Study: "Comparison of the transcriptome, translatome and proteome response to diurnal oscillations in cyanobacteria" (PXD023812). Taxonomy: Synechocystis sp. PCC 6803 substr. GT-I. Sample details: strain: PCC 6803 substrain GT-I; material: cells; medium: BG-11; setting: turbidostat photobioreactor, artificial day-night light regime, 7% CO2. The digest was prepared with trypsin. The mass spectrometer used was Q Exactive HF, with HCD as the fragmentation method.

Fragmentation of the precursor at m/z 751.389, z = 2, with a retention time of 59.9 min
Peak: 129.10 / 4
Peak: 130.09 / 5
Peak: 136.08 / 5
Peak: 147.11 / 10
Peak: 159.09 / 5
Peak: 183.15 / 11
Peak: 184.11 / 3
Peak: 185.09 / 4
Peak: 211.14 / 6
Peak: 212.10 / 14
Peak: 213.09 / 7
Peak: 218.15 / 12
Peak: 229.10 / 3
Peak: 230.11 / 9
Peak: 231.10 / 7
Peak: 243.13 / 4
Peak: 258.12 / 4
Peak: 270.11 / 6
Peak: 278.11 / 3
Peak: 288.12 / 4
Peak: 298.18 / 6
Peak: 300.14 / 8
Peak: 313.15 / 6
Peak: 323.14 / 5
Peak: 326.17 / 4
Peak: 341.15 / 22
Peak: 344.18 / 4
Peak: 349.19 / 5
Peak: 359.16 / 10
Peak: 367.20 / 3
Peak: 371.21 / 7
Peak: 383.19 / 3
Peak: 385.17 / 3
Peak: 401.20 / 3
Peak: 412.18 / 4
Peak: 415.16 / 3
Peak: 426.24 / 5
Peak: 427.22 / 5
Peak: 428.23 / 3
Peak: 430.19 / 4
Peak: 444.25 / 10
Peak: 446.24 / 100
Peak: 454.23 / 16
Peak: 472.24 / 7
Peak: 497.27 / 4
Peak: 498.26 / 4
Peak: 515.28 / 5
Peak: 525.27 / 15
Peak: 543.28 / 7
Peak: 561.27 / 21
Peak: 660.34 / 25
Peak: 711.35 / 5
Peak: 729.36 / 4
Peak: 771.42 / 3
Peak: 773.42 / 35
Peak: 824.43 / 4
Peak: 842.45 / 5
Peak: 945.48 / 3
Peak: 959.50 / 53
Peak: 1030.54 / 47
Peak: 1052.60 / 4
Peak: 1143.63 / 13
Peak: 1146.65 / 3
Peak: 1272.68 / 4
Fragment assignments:
446.24 y_4
959.50 y_8
1030.54 y_9
773.42 y_7
660.34 y_6
341.15 b_4-H2O
561.27 y_5
454.23 b_5-H2O
525.27 b_6-H2O
212.10 b_3-H2O
1143.63 y_10
218.15 y_2
444.25 a_5
147.11 y_1
359.16 b_4
230.11 b_3
300.14 int. PMA
231.10 int. TE
213.09 int. DP
543.28 b_6
371.21 int. LAW
472.24 b_5
270.11 int. GTE-H2O
130.09 y_1-NH3
711.35 b_7-H2O
159.09 W immonium
349.19 y_3
515.28 a_6
288.12 int. GTE
344.18 int. TEL
258.12 int. AW
185.09 int. DP-CO
243.13 int. EL
326.17 int. TEL-H2O
129.10 y_1-H2O
729.36 b_7
1272.68 y_11
824.43 b_8-H2O
428.23 y_4-H2O
401.20 int. GTEL
415.16 int. DPMA
229.10 int. PM
Candidate peptides:
#1 AGTELAWLVDPMAK (99%)
Theoretical neutral mass: 1500.7647 Da
Share of listed intensity explained: 85%
Backbone bonds with an ion: 11 of 13
Measured neutral mass: 1500.763 Da
Stretches of unproven order: A1-T3